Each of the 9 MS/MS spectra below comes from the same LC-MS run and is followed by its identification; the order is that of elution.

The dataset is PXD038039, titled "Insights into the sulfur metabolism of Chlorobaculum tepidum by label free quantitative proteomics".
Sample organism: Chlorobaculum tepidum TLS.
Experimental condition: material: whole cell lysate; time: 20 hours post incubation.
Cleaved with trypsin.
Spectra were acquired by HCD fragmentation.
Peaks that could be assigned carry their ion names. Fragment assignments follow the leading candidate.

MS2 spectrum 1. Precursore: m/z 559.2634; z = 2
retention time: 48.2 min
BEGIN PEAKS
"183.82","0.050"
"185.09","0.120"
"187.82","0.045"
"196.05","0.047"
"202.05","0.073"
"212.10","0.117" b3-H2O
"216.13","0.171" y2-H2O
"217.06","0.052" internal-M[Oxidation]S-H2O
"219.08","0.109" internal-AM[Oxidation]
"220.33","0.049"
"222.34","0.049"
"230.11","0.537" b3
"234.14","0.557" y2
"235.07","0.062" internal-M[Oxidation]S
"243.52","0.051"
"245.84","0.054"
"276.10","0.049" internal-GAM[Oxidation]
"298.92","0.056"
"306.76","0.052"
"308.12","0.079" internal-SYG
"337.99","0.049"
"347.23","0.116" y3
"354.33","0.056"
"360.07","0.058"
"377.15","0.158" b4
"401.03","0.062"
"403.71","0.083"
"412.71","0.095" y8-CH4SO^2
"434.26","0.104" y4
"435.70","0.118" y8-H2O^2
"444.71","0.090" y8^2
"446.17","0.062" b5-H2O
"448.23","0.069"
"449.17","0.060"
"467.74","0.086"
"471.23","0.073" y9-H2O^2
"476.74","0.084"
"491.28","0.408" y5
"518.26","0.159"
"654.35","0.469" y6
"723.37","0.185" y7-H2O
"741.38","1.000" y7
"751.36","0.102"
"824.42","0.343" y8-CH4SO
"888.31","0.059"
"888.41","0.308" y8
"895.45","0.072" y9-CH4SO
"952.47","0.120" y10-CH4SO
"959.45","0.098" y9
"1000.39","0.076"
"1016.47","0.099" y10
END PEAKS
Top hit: TGAM[Oxidation]SYGSISK
P(correct): 99%
Formula: C46H76N12O18S
Explained intensity: 77%
Species: Chlorobaculum tepidum

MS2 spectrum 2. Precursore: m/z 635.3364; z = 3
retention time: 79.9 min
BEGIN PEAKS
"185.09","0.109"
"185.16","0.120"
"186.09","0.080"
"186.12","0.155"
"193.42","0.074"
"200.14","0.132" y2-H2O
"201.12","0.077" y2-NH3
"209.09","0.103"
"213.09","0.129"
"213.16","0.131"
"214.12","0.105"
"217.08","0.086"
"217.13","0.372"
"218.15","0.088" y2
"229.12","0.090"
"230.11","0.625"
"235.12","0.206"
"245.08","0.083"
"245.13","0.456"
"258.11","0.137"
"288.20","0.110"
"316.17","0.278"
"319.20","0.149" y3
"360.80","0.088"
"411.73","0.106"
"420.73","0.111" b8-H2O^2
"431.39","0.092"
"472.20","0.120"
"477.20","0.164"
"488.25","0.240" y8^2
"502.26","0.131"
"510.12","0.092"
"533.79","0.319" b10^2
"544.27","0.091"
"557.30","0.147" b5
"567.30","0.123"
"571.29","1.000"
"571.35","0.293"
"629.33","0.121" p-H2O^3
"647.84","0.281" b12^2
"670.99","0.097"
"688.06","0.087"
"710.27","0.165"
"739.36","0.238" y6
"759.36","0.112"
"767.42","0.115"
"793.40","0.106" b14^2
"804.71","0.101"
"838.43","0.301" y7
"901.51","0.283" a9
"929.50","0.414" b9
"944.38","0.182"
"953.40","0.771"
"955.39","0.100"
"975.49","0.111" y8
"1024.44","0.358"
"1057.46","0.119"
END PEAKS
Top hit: ERGITISTAHVEYQTAK
P(correct): 90%
Formula: C82H134N24O28
Explained intensity: 28%
Species: Chlorobaculum tepidum

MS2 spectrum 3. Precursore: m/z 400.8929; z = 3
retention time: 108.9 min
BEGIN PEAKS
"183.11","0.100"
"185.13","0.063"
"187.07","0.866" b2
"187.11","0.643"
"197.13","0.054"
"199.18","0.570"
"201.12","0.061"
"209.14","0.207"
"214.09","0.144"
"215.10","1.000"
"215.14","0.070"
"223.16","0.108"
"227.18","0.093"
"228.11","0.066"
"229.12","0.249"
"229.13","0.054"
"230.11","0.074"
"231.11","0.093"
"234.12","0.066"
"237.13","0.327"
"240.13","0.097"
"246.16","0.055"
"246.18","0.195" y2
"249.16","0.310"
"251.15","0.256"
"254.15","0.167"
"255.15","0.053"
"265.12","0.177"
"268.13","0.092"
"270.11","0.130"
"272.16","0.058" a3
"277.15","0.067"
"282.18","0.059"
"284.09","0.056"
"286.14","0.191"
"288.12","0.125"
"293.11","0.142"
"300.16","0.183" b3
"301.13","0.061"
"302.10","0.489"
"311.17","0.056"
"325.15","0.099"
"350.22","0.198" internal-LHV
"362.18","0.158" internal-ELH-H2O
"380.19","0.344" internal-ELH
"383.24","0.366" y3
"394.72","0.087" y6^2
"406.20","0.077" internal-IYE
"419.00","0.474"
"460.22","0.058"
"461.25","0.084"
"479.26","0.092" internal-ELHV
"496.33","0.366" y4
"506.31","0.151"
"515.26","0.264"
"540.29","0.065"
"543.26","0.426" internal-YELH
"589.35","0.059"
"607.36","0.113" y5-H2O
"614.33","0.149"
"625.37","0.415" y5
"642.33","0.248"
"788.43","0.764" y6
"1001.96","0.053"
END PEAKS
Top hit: DAIIYELHVK
P(correct): 99%
Formula: C56H89N13O16
Explained intensity: 36%
Species: Chlorobaculum tepidum

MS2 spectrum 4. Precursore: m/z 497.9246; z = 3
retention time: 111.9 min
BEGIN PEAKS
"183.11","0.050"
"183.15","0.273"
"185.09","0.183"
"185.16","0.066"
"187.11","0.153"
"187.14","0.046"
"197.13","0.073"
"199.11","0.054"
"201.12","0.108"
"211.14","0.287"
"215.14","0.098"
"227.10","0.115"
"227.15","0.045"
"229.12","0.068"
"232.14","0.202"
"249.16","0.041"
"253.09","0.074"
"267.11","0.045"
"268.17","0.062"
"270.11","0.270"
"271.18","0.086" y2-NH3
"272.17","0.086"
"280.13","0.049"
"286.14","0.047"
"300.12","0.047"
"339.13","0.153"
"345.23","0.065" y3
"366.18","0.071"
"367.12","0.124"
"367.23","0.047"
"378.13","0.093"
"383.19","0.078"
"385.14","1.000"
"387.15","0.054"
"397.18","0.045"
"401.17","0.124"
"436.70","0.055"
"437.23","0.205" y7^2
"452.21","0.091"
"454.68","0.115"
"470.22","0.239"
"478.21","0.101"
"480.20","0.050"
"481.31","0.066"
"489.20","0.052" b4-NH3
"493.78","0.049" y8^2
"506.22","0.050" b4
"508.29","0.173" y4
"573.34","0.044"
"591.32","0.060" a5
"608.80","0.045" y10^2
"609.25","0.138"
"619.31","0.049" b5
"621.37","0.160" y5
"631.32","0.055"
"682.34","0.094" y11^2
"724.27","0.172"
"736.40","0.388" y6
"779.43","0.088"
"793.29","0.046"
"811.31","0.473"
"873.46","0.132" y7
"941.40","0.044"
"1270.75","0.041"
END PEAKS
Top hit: KFDDIHDLYGIR
P(correct): 99%
Formula: C68H102N18O20
Explained intensity: 21%
Species: Chlorobaculum tepidum

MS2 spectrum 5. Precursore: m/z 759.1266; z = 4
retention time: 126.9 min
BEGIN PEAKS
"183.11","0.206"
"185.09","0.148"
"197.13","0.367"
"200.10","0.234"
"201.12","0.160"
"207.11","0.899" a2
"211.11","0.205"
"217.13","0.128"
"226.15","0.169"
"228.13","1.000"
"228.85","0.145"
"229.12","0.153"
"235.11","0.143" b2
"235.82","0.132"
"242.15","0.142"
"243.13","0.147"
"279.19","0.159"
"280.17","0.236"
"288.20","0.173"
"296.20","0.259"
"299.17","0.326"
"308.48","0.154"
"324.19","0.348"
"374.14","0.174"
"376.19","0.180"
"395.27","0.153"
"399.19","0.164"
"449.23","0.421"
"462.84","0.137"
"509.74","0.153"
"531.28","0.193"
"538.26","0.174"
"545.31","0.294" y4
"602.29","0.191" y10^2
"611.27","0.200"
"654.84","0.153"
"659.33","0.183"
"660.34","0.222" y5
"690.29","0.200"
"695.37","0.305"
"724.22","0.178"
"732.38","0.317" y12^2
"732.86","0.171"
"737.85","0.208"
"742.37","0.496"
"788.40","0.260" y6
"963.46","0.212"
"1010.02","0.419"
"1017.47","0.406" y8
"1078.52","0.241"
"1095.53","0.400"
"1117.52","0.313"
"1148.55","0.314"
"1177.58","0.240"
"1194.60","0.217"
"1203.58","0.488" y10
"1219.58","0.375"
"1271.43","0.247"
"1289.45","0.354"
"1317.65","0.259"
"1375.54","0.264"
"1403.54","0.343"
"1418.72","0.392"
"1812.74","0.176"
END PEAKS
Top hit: AYQAANM[Oxidation]HLPLSGTVFISVNDQDKNQR
P(correct): 90%
Formula: C130H205N39O43S
Explained intensity: 19%
Species: Chlorobaculum tepidum

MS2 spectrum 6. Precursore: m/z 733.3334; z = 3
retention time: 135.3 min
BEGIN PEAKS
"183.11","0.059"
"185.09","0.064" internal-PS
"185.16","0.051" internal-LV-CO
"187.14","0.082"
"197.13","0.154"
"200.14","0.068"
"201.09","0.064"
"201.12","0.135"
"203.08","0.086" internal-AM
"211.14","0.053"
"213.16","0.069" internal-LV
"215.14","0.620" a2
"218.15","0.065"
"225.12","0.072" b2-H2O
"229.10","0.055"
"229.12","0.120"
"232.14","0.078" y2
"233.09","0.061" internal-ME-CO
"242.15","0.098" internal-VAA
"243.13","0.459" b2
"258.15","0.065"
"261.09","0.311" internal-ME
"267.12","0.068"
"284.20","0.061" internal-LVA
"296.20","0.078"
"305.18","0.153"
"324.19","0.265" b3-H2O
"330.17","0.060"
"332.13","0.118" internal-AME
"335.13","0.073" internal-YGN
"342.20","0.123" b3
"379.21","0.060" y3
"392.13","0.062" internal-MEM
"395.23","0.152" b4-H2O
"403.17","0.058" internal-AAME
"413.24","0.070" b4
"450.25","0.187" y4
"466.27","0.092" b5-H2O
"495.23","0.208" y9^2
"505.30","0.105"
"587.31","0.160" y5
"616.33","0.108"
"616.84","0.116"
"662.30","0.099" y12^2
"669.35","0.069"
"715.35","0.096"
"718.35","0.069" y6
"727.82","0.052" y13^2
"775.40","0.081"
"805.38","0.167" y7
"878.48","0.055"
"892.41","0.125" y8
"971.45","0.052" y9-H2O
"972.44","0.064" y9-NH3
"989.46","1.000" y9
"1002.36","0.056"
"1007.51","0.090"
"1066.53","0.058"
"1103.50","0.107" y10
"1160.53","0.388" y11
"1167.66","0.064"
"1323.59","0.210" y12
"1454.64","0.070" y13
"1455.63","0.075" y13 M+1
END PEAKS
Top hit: ELVAAMEMYGNPSSMHAFGR
P(correct): 99%
Formula: C94H144N26O29S3
Explained intensity: 74%
Species: Chlorobaculum tepidum

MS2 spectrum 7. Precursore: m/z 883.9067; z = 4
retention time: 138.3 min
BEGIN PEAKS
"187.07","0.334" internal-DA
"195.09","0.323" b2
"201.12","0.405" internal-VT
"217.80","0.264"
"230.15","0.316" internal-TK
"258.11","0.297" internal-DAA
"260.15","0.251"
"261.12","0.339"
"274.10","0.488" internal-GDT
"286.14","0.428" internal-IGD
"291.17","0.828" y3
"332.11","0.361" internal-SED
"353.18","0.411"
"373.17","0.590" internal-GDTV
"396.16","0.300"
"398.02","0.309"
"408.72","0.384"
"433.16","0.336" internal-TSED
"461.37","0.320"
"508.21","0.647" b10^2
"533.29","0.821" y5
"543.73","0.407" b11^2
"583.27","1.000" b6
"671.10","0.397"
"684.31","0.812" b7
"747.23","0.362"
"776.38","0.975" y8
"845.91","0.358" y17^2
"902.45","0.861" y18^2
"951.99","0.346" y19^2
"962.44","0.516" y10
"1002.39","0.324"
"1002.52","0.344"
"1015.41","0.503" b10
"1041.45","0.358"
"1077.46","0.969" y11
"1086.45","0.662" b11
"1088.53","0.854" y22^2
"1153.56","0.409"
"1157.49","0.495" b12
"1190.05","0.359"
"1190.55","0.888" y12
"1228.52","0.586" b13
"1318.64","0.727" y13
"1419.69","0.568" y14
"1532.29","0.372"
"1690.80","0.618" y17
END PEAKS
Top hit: GHGTMVTSEDAAAEGDTVIGDVTKLDADGADIEGSK
P(correct): 90%
Formula: C144H234N40O61S
Explained intensity: 77%
Species: Chlorobaculum tepidum

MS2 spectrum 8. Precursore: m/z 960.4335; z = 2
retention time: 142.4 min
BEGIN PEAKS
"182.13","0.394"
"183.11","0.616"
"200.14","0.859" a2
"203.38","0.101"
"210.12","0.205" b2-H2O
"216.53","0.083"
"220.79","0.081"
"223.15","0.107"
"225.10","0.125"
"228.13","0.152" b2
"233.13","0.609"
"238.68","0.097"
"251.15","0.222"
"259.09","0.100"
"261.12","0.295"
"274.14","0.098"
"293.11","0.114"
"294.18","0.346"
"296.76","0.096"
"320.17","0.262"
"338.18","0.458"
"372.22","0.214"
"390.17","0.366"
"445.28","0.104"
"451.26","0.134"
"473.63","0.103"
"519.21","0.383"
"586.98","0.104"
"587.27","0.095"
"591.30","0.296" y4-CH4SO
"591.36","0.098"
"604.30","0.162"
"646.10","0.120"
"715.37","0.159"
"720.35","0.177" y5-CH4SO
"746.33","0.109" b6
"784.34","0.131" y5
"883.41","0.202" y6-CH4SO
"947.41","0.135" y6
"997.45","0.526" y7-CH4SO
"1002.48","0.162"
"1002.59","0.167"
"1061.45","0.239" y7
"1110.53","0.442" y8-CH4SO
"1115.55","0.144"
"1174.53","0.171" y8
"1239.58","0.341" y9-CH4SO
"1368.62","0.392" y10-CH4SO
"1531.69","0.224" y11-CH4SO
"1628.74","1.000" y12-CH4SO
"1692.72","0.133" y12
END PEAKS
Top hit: QVPYEELNYEWFM[Oxidation]R
P(correct): 90%
Formula: C89H122N20O26S
Explained intensity: 46%
Species: Chlorobaculum tepidum

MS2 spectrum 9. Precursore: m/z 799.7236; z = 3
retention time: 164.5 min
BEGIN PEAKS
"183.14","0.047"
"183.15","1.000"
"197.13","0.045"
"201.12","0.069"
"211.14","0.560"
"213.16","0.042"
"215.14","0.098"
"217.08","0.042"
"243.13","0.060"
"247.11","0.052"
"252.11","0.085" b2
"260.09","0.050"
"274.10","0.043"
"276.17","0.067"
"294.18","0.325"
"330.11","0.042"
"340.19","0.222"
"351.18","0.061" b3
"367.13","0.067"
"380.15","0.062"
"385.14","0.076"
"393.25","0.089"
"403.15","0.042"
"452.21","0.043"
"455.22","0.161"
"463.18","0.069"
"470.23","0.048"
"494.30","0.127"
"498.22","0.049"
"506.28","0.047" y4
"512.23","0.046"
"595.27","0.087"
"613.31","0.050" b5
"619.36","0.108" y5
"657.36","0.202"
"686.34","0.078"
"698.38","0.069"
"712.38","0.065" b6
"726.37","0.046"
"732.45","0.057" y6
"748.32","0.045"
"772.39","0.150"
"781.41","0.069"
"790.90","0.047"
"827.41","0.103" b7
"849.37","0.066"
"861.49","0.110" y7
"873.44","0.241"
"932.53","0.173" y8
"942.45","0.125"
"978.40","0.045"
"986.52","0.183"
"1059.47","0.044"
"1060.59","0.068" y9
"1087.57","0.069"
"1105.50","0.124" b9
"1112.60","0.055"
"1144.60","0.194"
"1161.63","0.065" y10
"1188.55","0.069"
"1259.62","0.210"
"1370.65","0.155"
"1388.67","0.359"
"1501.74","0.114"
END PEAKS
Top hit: NHVYVVDYDMTQAEIIMLSR
P(correct): 99%
Formula: C105H165N27O33S2
Explained intensity: 15%
Species: Chlorobaculum tepidum